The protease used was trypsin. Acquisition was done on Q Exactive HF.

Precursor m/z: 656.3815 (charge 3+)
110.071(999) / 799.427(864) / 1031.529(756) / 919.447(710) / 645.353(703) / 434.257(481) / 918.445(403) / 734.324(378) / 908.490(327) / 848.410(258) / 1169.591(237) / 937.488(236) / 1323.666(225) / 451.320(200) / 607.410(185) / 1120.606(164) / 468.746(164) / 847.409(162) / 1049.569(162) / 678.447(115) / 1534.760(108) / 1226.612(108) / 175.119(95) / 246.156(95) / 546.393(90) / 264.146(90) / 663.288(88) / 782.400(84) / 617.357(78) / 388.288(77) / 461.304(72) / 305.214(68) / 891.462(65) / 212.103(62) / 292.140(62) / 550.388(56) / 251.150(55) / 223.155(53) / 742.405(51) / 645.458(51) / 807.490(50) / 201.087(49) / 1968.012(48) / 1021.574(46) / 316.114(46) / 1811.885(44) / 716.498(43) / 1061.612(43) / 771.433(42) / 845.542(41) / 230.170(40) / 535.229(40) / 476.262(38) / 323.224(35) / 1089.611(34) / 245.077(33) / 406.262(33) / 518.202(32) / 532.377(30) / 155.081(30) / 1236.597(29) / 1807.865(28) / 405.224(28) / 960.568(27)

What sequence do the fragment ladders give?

For precursor m/z 656.3815 and charge 3+: neutral mass 1966.123 Da.

y-ion ladder, read starting at the C-terminus, from H2O plus a proton (19.018):
y1 451.320: +432.302 = K(+304.21)
y2 550.388: +99.068 = V
y3 607.410: +57.022 = G
y4 678.447: +71.037 = A
y5 807.490: +129.043 = E
How far from the last y ion to MH+? 1159.64 = an unread stretch

b ions: N-terminus first, starting mass one proton (1.007):
b2 546.393: +545.386 = maybe K(+304.21) + L/I; order not shown
b3 645.458: +99.065 = V
b4 716.498: +71.040 = A
b5 845.542: +129.044 = E
b6 960.568: +115.026 = D
b7 1089.611: +129.043 = E

Joining the ladders at b 1089.611 and y 807.490: 71.04 = A

Putting the steps together: [gap 545.386]VAEDEAEAGVK[+304.2071]. This is not a full sequence.

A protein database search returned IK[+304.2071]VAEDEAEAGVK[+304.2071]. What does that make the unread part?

IK[+304.2071] accounts for the 545.386 gap (calc. 545.386).
The peptide's calculated mass is 1966.123 Da.

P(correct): 99%
Fragment annotation: y_1 +K[+304.2071] 451.320, y_2 +V 550.388, y_3 +G 607.410, y_4 +A 678.447, y_5 +E 807.490, b_2 +IK[+304.2071] 546.393, b_3 +V 645.458, b_4 +A 716.498, b_5 +E 845.542, b_6 +D 960.568, b_7 +E 1089.611, b_9++ +AE 645.353, y_2-H2O 532.377, a_7 1061.612, tag ion 305.214